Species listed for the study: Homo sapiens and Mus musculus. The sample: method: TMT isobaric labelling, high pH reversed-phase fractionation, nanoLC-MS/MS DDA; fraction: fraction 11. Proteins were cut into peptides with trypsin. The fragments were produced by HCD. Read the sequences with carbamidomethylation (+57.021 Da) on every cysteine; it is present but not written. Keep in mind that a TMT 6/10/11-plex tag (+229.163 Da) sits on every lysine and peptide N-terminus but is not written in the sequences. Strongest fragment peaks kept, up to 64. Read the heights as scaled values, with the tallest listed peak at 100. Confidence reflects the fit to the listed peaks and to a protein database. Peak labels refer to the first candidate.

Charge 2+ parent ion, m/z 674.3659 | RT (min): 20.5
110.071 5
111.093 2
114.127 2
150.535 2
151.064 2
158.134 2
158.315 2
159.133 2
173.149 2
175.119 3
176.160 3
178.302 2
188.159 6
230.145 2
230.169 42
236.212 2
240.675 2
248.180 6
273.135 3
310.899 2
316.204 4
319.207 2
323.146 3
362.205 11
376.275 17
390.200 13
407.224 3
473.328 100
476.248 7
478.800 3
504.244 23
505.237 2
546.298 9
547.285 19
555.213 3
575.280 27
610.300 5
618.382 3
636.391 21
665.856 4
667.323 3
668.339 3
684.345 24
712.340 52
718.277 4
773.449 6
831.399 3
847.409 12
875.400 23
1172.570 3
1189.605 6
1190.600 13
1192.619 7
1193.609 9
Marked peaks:
- 376.275: y1 +K
- 473.328: y2 +P
- 636.391: y3 +Y
- 773.449: y4 +H
- 390.200: b1 +C
- 504.244: b2 +N
- 575.280: b3 +A
- 712.340: b4 +H
- 875.400: b5 +Y
- 618.382: y3-H2O
- 362.205: a1
- 476.248: a2
- 547.285: a3
- 684.345: a4
- 847.409: a5
- 665.856: parent-NH3^2
- 323.146: int(NAH)
- 110.071: immonium H
- 230.169: whole tag
What it could be:
- CNAHYPK (confident, 99%)
Theoretical neutral mass: 1346.7171 Da | Precursor mass error: +0.1 ppm | Bond coverage: 6 of 6 | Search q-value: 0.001 | Neutral mass: 1346.717 Da | Termini: one end was not made by the enzyme | Stretches of unproven order: none